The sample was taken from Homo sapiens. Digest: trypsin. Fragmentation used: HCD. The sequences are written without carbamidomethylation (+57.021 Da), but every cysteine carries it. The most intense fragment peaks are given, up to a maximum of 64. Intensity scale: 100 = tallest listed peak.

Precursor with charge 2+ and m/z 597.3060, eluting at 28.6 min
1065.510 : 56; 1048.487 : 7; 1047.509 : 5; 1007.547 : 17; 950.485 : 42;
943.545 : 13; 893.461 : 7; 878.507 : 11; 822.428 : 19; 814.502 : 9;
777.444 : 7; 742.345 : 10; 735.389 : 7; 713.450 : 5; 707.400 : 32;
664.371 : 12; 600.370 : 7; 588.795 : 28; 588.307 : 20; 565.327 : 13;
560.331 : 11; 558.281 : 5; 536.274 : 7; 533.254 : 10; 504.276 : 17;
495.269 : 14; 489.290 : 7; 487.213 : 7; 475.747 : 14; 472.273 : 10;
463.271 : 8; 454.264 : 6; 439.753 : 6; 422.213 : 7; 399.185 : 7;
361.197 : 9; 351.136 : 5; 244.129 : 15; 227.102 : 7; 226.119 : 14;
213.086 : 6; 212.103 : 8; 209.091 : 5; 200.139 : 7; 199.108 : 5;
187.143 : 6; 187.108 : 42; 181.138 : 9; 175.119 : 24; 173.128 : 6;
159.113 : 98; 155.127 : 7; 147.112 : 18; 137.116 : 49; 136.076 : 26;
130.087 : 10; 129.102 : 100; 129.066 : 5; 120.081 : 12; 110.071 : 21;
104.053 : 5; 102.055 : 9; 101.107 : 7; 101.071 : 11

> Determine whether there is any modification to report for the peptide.
No.

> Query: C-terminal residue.
Residue: arginine (R).

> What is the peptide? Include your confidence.
KDGADFAKWR
ID confidence: 0.99

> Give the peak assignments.
| m/z | ion |
|---|---|
| 101.107 | a1 |
| 120.081 | imm(F) |
| 175.119 | y1 |
| 226.119 | b2-H2O |
| 227.102 | b2-NH3 |
| 244.129 | b2 |
| 361.197 | y2 |
| 472.273 | y3-NH3 |
| 475.747 | y8^2+ |
| 487.213 | b5 |
| 489.290 | y3 |
| 533.254 | y9^2+ |
| 560.331 | y4 |
| 588.307 | prec-H2O^2+ |
| 588.795 | prec-NH3^2+ |
| 707.400 | y5 |
| 822.428 | y6 |
| 893.461 | y7 |
| 950.485 | y8 |
| 1047.509 | y9-H2O |
| 1048.487 | y9-NH3 |
| 1065.510 | y9 |

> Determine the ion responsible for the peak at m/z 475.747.
The ion y8^2+ accounts for m/z 475.747: the last 8 residues (GADFAKWR), charge 2+.